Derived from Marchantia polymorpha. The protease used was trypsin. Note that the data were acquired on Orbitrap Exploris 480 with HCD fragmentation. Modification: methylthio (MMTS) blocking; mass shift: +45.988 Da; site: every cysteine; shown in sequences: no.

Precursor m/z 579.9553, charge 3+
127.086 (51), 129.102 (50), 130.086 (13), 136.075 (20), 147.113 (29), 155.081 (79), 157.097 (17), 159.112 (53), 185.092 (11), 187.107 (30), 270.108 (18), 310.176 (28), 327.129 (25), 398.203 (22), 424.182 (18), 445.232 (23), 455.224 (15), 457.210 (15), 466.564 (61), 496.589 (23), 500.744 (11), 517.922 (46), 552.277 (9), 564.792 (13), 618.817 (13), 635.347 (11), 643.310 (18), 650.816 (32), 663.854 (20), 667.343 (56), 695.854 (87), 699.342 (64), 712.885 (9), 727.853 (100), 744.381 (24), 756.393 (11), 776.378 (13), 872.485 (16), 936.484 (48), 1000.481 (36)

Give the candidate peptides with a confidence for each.
VSPGPGDKPM[+15.9949]ISVM[+15.9949]YK (99%)

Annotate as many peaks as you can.
y13++ = 727.853; y13-CH4SO++ = 695.854; y12++ = 699.342; y12-CH4SO++ = 667.343; a2 = 159.112; y1-H2O = 129.102; y8-CH4SO = 936.484; y14+++ = 517.922; y8 = 1000.481; y11++ = 650.816; b2 = 187.107; y1 = 147.113; y2 = 310.176; int. GPGD = 327.129; y14-CH4SO++ = 744.381; int. PGDK = 398.203; imm. Y = 136.075; y5 = 643.310; int. PGD = 270.108; int. PGPGD = 424.182; y3 = 457.210; y11-CH4SO++ = 618.817; y9++ = 564.792; y14++ = 776.378; y1-NH3 = 130.086; y6 = 756.393; y8++ = 500.744; int. PGPGDK = 552.277